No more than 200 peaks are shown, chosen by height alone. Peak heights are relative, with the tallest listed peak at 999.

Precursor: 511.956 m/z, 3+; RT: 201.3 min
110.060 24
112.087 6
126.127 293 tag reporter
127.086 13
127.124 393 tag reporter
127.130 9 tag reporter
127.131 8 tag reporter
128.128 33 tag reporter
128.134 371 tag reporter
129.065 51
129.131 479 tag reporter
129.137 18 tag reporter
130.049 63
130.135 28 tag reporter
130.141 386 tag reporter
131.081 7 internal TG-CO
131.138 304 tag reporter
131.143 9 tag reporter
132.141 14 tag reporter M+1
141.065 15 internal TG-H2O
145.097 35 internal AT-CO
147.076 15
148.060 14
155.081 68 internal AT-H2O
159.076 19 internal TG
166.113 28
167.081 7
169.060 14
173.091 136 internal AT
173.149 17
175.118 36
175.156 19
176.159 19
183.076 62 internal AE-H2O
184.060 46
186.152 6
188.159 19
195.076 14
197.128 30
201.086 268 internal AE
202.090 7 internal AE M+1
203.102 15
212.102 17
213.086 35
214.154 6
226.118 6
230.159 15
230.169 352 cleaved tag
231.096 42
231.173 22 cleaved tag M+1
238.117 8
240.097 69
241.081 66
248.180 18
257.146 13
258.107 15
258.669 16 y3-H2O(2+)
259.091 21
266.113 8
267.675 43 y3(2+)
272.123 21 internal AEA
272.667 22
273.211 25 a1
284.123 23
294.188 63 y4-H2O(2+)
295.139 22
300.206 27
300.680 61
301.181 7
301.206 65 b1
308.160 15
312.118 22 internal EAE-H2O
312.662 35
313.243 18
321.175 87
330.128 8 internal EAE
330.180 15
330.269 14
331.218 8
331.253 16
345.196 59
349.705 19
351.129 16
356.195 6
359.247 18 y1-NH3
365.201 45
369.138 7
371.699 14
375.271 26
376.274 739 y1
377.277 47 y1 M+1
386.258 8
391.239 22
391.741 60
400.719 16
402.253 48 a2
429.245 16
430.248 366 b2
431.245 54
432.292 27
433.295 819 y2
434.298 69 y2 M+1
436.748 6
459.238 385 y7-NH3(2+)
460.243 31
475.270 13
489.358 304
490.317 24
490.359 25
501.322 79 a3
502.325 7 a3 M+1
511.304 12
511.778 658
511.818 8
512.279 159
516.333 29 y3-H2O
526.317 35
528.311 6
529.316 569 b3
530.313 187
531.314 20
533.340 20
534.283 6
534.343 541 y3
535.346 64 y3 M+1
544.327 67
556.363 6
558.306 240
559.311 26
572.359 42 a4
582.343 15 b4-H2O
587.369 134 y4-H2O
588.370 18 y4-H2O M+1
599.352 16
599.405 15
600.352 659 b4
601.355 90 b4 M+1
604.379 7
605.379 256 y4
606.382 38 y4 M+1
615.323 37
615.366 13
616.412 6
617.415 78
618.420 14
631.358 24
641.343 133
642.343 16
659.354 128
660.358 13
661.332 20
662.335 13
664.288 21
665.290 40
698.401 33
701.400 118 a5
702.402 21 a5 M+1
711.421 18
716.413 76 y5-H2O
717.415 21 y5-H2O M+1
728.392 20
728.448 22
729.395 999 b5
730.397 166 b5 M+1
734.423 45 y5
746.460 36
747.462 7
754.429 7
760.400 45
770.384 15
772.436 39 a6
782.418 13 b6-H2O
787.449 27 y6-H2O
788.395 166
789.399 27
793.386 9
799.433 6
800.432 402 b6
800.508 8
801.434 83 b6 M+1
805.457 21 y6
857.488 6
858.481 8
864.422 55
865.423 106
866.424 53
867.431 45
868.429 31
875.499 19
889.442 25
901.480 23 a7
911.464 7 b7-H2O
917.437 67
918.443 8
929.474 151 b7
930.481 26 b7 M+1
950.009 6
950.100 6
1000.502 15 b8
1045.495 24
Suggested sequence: [TMT6plex]-AEVAEAEATGK[TMT6plex]
Conf.: 99%
Other contenders: -
Formula: C60[13C]8H114N14[15N]2O23; Matched intensity: 69%; Backbone bonds with an ion: 10 of 10; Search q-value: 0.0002; Precursor neutral mass: 1532.846 Da; Order not fixed by the main ion series: none

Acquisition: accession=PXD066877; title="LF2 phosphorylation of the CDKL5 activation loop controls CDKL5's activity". The specimen is from Chlamydomonas reinhardtii. Recorded for this sample: method: TMT 6-plex, Q Exactive Plus. Protein cleavage by trypsin. For these spectra the fragmentation method was HCD.